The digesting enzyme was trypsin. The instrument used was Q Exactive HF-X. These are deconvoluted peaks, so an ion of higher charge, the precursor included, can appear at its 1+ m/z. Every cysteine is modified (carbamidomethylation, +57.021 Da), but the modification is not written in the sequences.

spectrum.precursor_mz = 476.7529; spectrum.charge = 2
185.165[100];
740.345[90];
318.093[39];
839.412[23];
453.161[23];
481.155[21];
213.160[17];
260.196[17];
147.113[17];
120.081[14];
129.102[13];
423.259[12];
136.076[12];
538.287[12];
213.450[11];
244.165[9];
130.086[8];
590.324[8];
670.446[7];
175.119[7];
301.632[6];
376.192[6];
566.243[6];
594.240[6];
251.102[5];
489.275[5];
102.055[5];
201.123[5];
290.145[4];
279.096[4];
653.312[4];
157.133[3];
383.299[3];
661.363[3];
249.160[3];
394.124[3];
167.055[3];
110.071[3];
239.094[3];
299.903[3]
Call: LVSDDYLK 99%
Precursor mass error: -0.1 ppm
Explained intensity: 73%
Neutral mass: 951.491 Da
Peptide ends: one end was not made by the enzyme
Peak identities: 147.113 y1, 260.196 y2, 423.259 y3, 538.287 y4, 653.312 y5, 740.345 y6, 839.412 y7, 213.160 b2, 129.102 y1-H2O, 130.086 y1-NH3, 185.165 a2, 251.102 int. DY-CO, 279.096 int. DY, 318.093 int. SDD, 394.124 int. DDY, 481.155 int. SDDY, 136.076 Y immonium